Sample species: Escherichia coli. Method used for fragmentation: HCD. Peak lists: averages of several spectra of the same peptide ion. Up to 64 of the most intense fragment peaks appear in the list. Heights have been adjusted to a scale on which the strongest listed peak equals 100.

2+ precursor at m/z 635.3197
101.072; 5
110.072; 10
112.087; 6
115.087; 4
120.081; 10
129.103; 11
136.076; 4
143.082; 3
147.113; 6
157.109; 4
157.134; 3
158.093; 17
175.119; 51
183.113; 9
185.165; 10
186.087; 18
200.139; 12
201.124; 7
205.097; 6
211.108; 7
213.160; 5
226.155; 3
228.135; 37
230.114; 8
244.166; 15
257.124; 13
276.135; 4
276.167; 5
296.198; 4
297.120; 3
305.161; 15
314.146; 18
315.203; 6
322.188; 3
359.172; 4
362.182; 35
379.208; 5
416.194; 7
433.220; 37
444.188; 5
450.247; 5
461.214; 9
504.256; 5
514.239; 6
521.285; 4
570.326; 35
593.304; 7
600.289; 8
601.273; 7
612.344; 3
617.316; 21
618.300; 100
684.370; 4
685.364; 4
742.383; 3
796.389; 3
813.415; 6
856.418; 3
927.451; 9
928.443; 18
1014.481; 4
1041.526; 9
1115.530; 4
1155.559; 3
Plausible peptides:
* LN(+0.98)IDQN(+0.98)PGTAPK (prob. 0.99)
Mods: deamidation on N2 and deamidation on N6; Monoisotopic mass: 1268.6248 Da; Intensity explained: 19%; Bonds covered: 8 of 11; Protein's organism: Escherichia coli; Order not shown by the fragments: L1-N2, P7-T9
Interpreted peaks:
immonium Q	101.072
y1-H2O+	129.103
y1+	147.113
a2+	201.124
b2-H2O+	211.108
y2-H2O+	226.155
y2+	244.166
y3+	315.203
y6+	570.326
y7+	685.364
y8-NH3+	796.389
y8+	813.415
y9+	928.443
y10+	1041.526